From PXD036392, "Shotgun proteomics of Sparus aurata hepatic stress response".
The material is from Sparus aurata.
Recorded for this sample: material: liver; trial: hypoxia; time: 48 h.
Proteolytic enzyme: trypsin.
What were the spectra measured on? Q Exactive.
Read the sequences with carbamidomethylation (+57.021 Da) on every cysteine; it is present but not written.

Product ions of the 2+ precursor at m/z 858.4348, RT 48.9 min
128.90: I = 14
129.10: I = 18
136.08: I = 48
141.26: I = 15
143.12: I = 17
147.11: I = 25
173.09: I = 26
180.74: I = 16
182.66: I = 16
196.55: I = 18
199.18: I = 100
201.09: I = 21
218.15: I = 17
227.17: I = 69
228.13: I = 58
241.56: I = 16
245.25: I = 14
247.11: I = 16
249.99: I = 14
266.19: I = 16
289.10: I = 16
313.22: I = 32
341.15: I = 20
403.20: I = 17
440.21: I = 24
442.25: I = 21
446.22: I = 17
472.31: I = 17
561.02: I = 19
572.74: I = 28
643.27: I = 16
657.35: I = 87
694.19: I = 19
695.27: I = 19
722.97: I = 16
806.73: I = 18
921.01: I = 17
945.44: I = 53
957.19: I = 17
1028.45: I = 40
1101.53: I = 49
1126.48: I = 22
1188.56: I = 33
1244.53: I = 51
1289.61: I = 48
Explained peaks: 147.11 y1, 218.15 y2, 657.35 y6, 945.44 y8, 1101.53 y10, 1188.56 y11, 1289.61 y12, 227.17 b2, 129.10 y1-H2O, 199.18 a2, 341.15 QPD internal, 440.21 PDQV internal
Proposed sequence: LIAETSGVCQPDQVAK, 0.99
Mods: only the fixed ones
Molecular formula: C72H122N20O26S
Precursor error: -0.5 ppm
Intensity explained: 43%
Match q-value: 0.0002
Organism: Sparus aurata
Stretches of unproven order: A3-E4, G7-V8, C9-Q10, P11-V14